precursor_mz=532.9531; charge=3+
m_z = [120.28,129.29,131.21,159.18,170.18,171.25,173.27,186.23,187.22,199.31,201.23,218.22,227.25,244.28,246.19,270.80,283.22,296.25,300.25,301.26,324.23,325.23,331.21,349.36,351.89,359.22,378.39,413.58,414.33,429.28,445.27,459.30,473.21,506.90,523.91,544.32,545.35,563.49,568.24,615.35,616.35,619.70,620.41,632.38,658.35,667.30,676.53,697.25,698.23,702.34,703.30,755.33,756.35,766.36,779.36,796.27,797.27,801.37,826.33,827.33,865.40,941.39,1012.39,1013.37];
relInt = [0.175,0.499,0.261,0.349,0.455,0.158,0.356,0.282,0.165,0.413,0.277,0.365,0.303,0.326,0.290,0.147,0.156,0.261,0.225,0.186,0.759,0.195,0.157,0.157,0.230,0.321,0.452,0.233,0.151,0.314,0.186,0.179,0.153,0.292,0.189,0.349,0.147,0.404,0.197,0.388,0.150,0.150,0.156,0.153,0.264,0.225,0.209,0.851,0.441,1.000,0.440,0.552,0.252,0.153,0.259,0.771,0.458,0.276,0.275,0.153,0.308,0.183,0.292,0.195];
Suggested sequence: NMLIIADAPPEKER
Certainty: almost certain, 99%
PTMs: none
Calculated mass: 1595.8341 Da
Mass error: +2.1 ppm
Backbone bonds with an ion: 8 of 13
Organism: Drosophila melanogaster
Measured neutral mass: 1595.837 Da
Residues whose order the peaks leave open: N1-M2, P10-R14
Peak labels:
y5: 658.35
y6: 755.33
y6²⁺: 378.39
y7: 826.33
y8: 941.39
y9: 1012.39
y9²⁺: 506.90
y10²⁺: 563.49
y11²⁺: 619.70
y12²⁺: 676.53
b2: 246.19
b3: 359.22
b5-NH3: 568.24
a2: 218.22
a3: 331.21
y7²⁺ or y11³⁺: 413.58
y6 13C: 756.35
y7 13C: 827.33
y9 13C: 1013.37

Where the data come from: The study covers Drosophila melanogaster and Homo sapiens. Proteins were cut into peptides with trypsin. What were the spectra measured on? Orbitrap Fusion. Expect fragment mass errors of up to 0.5 m/z.